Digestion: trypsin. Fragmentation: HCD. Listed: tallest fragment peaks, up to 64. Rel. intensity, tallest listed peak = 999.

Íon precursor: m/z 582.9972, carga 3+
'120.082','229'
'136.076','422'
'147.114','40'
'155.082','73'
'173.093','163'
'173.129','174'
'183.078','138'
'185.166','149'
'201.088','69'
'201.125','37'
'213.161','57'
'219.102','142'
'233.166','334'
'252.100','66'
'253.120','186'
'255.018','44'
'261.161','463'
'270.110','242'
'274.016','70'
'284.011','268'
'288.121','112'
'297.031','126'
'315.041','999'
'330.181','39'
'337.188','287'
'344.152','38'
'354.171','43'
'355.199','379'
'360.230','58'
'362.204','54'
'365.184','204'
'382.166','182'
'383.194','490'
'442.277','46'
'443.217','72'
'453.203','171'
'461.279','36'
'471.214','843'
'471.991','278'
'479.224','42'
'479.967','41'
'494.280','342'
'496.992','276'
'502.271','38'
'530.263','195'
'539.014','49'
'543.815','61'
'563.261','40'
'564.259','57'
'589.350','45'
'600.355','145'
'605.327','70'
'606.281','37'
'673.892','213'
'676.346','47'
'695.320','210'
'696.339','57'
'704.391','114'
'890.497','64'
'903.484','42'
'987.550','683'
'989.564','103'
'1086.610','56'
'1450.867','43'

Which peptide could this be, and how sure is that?
EASLFIVPSVVKDNTK
Estimated confidence: 0.99
Competing matches: -

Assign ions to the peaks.
147.114: y1, 362.204: y3, 605.327: y5, 704.391: y6, 890.497: y8, 987.550: y9, 494.280: y9(2+), 1086.610: y10, 543.815: y10(2+), 600.355: y11(2+), 673.892: y12(2+), 201.088: b2, 288.121: b3, 183.078: b2-H2O, 270.110: b3-H2O, 383.194: b4-H2O, 530.263: b5-H2O, 173.093: a2, 360.230: internal FIV, 461.279: internal SLFI, 120.082: immonium F